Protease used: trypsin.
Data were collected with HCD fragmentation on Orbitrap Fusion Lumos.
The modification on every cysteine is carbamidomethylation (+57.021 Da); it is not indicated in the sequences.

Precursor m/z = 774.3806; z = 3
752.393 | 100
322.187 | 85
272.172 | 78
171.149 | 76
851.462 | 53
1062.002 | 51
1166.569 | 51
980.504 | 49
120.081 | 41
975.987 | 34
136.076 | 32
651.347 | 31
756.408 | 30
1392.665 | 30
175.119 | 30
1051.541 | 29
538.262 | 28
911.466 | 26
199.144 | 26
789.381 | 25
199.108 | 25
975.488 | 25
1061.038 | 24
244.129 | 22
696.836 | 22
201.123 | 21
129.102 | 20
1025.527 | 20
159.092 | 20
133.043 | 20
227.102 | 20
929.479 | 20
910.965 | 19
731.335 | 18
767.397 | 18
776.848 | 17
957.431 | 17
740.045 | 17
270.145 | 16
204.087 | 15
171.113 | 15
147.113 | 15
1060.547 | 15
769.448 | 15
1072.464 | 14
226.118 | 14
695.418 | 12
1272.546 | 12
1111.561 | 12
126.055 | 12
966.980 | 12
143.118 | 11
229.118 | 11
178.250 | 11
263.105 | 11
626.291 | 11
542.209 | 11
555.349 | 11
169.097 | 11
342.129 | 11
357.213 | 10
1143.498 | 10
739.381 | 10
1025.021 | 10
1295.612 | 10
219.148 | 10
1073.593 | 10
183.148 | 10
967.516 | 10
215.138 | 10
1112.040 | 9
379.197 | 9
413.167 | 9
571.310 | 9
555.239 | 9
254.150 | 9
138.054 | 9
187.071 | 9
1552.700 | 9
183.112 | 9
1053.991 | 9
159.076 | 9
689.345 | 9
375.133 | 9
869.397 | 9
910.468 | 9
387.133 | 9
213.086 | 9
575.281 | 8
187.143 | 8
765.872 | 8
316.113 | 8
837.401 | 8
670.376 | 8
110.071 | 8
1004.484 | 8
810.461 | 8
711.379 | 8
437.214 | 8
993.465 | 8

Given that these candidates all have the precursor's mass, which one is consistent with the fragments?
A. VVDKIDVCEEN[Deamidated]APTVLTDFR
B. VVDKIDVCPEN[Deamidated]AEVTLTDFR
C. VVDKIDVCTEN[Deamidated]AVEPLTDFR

Answer: B (VVDKIDVCPEN[Deamidated]AEVTLTDFR). b and y ion matches: 17 for A, 22 for B and 16 for C.

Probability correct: 0.99
Fragment assignments:
120.081	imm F
133.043	imm C(cam)
159.076	internal-N[Deamidated]A-CO
171.149	a2+
175.119	y1+
183.112	internal-VT-H2O
187.071	internal-N[Deamidated]A
187.143	internal-TL-CO
199.108	internal-PE-CO
199.144	b2+
201.123	internal-VT
215.138	internal-TL
227.102	internal-PE
229.118	internal-ID
244.129	internal-DK
263.105	internal-DF
316.113	internal-EN[Deamidated]A
322.187	y2+
342.129	internal-PEN[Deamidated]
357.213	internal-DKI
375.133	internal-DVC
387.133	internal-CPE
413.167	internal-PEN[Deamidated]A
437.214	y3+
538.262	y4+
542.209	internal-PEN[Deamidated]AE
555.349	b5+
651.347	y5+
670.376	b6+
696.836	y12++
752.393	y6+
769.448	b7+
776.848	y13++
851.462	y7+
911.466	b8-H2O+
929.479	b8+
980.504	y8+
1004.484	y17++
1051.541	y9+
1062.002	y18++
1166.569	y10+
1295.612	y11+
1392.665	y12+
1552.700	y13+